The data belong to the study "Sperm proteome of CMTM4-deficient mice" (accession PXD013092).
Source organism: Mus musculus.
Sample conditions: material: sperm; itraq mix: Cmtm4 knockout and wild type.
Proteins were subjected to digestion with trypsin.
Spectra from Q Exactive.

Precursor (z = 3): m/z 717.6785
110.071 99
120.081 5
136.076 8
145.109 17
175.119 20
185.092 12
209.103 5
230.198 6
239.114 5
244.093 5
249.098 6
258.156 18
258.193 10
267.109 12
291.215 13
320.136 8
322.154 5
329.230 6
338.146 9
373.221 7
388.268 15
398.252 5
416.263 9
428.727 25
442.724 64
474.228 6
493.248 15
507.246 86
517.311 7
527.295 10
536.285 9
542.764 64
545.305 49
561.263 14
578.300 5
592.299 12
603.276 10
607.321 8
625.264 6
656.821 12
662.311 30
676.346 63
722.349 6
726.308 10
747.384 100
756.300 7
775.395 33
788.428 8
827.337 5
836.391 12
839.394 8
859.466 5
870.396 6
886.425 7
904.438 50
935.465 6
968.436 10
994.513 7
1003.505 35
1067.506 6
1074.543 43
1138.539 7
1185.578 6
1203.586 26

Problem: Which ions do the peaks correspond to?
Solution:
m/z 175.119: y1 +R
m/z 322.154: y2 +M[+15.9949]
m/z 625.264: y5 +SSE
m/z 726.308: y6 +T
m/z 839.394: y7 +L
m/z 968.436: y8 +E
m/z 1067.506: y9 +V
m/z 1138.539: y10 +A
m/z 258.193: b1 +[+144.1021]-I
m/z 329.230: b2 +A
m/z 416.263: b3 +S
m/z 545.305: b4 +E
m/z 676.346: b5 +M
m/z 747.384: b6 +A
m/z 442.724: b7(2+) +H
m/z 507.246: b8(2+) +E
m/z 542.764: b9(2+) +A
m/z 592.299: b10(2+) +V
m/z 656.821: b11(2+) +E
m/z 258.156: y2-64
m/z 474.228: y4-64
m/z 662.311: y6-64
m/z 775.395: y7-64
m/z 904.438: y8-64
m/z 1003.505: y9-64
m/z 1074.543: y10-64
m/z 561.263: y10-17(2+)
m/z 1203.586: y11-64
m/z 398.252: b3-18
m/z 527.295: b4-18
m/z 230.198: a1
m/z 388.268: a3
m/z 517.311: a4
m/z 209.103: int AH
m/z 239.114: int HE-28
m/z 249.098: int HE-18
m/z 267.109: int HE
m/z 320.136: int AHE-18
m/z 338.146: int AHE
m/z 110.071: immonium H
m/z 145.109: cleaved tag

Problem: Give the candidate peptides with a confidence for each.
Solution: [+144.1021]-IASEMAHEAVELTSSEM[+15.9949]R
Confidence: firm, 99%

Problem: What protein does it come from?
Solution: A-kinase anchor protein 4 (Akap4, Q60662), residues 269 to 286 (not unique: other genes encoding it, 1).

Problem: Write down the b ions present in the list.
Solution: b1, b2, b3, b4, b5, b6, b7, b8, b9, b10 and b11.

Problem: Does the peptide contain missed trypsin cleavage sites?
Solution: It has none.